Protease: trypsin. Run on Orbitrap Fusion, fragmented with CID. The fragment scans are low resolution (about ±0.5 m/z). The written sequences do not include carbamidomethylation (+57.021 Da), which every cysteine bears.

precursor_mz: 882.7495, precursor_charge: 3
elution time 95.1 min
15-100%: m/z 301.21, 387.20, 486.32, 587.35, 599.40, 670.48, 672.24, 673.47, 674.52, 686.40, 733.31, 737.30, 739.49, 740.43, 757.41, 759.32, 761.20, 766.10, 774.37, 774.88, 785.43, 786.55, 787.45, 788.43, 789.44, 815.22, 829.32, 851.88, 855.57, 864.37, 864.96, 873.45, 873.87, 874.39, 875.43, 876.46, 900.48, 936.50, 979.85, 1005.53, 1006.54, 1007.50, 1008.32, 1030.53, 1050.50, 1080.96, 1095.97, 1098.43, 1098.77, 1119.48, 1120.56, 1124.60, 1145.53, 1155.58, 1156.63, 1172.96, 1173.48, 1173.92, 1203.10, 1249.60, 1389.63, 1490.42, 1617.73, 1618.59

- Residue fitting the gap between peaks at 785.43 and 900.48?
  Between the peaks lies a gap of 115.05, matching aspartate (D), for which the residue mass is 115.03.

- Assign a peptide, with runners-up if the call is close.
  LQDVSQQMSHGFGDSEDDAIVVLR - 0.95

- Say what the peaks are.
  [(387.20, "y3"), (486.32, "y4"), (599.40, "y5"), (670.48, "y6"), (766.10, "b14^2"), (785.43, "y7"), (786.55, "y7+i"), (815.22, "y15^2"), (873.87, "b16^2"), (900.48, "y8"), (1080.96, "b20^2"), (1095.97, "y20^2"), (1145.53, "y21^2"), (1203.10, "y22^2"), (1617.73, "b15")]